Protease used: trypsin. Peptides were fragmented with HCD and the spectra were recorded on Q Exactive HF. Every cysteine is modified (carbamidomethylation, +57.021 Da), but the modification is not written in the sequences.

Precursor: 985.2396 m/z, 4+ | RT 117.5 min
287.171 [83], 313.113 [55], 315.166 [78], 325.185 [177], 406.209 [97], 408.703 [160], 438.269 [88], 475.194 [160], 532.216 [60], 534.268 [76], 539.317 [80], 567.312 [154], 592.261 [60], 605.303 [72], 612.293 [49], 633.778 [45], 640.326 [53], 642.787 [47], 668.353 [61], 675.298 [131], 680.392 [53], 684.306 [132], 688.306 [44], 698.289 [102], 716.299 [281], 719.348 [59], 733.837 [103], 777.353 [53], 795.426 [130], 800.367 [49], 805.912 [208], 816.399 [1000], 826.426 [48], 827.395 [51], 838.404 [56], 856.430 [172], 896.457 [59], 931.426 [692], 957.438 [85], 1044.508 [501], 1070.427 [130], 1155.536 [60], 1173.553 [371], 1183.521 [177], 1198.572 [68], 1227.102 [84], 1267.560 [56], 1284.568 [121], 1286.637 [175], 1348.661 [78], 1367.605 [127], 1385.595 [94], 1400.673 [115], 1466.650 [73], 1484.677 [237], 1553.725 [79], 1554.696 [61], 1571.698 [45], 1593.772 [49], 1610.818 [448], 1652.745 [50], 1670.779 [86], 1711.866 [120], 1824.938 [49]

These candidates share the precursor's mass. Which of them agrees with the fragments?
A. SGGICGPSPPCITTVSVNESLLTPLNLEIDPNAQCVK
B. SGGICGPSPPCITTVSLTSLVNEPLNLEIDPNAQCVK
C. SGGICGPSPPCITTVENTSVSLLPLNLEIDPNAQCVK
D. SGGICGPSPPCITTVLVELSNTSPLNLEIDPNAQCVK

Choice A, SGGICGPSPPCITTVSVNESLLTPLNLEIDPNAQCVK. b and y ions matched in the spectrum: 27 for A, 23 for B, 22 for C and 22 for D.

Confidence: 99%
Annotated peaks:
m/z 816.399: y7+
m/z 931.426: y8+
m/z 1044.508: y9+
m/z 1610.818: y14+
m/z 1173.553: y10+
m/z 716.299: b8+
m/z 1484.677: b15+
m/z 805.912: y14++
m/z 325.185: internal PLN
m/z 1183.521: b12+
m/z 1286.637: y11+
m/z 856.430: y15++
m/z 408.703: y7++
m/z 475.194: b5+
m/z 567.312: internal PLNLE
m/z 1070.427: b11+
m/z 1367.605: b14-H2O+
m/z 1284.568: b13+
m/z 1711.866: y15+
m/z 1400.673: y12+
m/z 698.289: b8-H2O+
m/z 406.209: y3+
m/z 1385.595: b14+
m/z 438.269: internal PLNL
m/z 1670.779: b17+
m/z 287.171: a4+
m/z 315.166: b4+
m/z 534.268: y4+
m/z 1466.650: b15-H2O+
m/z 605.303: y5+
m/z 532.216: b6+
m/z 1155.536: y10-H2O+
m/z 719.348: y6+
m/z 680.392: internal PLNLEI
m/z 1824.938: y16+
m/z 1593.772: y14-NH3+
m/z 1571.698: b16+
m/z 688.306: a8+